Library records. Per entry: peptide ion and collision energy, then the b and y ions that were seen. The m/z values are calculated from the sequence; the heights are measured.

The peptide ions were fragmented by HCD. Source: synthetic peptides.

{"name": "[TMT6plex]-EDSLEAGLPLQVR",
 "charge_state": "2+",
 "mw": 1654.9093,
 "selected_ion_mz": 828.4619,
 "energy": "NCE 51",
 "data": {"175.119": [66, "y1"], "274.187": [10, "y2"], "359.213": [34, "b1"], "402.246": [19, "y3"], "474.240": [100, "b2"], "561.272": [70, "b3"], "612.383": [14, "y5"], "674.356": [45, "b4"], "782.488": [2, "y7"], "803.398": [70, "b5"], "853.525": [8, "y8"], "874.436": [28, "b6"], "931.457": [42, "b7"], "982.568": [2, "y9"], "1044.541": [2, "b8"], "1182.684": [2, "y11"]}}

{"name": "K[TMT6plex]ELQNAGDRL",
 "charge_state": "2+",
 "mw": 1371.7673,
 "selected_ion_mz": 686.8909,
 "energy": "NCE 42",
 "data": {"288.203": [100, "y2"], "421.750": [3, "b5++"], "457.269": [3, "b6++"], "460.251": [5, "y4"], "487.308": [86, "b2"], "531.289": [13, "y5"], "600.392": [43, "b3"], "621.344": [10, "b9++"], "645.331": [6, "y6"], "728.450": [30, "b4"], "773.390": [19, "y7"], "842.493": [16, "b5"], "886.474": [22, "y8"], "913.530": [6, "b6"], "970.552": [3, "b7"], "1085.579": [25, "b8"]}}

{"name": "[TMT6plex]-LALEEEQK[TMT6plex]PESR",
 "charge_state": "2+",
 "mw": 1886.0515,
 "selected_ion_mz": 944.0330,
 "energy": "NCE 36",
 "data": {"175.119": [63, "y1"], "262.151": [85, "y2"], "343.254": [100, "b1"], "414.291": [98, "b2"], "488.246": [75, "y4"], "527.375": [45, "b3"], "616.328": [15, "y8++"], "656.418": [64, "b4"], "700.414": [45, "b8++"], "772.910": [22, "y11++"], "785.461": [44, "b5"], "845.504": [23, "y5"], "856.977": [23, "b11++"], "914.503": [57, "b6"], "973.563": [37, "y6"], "1042.562": [27, "b7"], "1102.605": [29, "y7"], "1231.648": [54, "y8"], "1360.691": [53, "y9"], "1399.820": [21, "b8"], "1473.775": [34, "y10"], "1544.812": [56, "y11"], "1625.915": [21, "b10"]}}